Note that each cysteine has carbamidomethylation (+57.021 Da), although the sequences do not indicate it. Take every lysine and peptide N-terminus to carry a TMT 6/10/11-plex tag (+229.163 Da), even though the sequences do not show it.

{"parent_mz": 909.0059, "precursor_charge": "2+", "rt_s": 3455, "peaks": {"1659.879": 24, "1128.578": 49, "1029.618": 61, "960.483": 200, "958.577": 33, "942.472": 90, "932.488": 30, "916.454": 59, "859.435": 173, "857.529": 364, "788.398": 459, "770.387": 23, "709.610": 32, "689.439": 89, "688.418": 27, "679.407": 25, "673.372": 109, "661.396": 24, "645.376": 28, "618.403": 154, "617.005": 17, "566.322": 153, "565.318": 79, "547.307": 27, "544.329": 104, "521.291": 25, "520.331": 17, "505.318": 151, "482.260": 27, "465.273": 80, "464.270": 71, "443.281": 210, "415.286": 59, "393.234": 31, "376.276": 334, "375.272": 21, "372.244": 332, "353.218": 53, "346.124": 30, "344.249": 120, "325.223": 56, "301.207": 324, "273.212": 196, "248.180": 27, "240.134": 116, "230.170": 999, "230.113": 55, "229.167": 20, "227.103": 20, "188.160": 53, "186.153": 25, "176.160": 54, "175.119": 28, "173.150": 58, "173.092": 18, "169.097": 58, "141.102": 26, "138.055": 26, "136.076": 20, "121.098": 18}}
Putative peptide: AAATEDATPAALEK
Match probability: 99%
Runners-up: -
Modifications: only the fixed ones
Formula: C73[13C]8H135N17[15N]2O27
Monoisotopic mass: 1815.9984 Da
Error: -0.6 ppm
Taxon: Mus musculus
Order not fixed by the main ion series: P9-A10
Fragment ions: 141.10 PA-CO internal, 169.10 PA internal, 173.09 AT internal, 230.17 intact tag, 240.13 PAA internal, 273.21 a1, 301.21 b1, 344.25 a2, 346.12 TED internal, 353.22 PAAL internal, 372.24 b2, 376.28 y1, 415.29 a3, 443.28 b3, 482.26 PAALE internal, 505.32 y2, 544.33 b4, 618.40 y3, 645.38 a5, 673.37 b5, 689.44 y4, 770.39 b6-H2O, 788.40 b6, 857.53 y6, 859.44 b7, 932.49 a8, 942.47 b8-H2O, 958.58 y7, 960.48 b8, 1029.62 y8, 1128.58 b10

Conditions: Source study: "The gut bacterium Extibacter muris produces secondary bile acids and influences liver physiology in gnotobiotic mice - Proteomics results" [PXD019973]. The analysed material came from Mus musculus. Recorded for this sample: material: liver. Protein cleavage by trypsin. The instrument used was Q Exactive HF.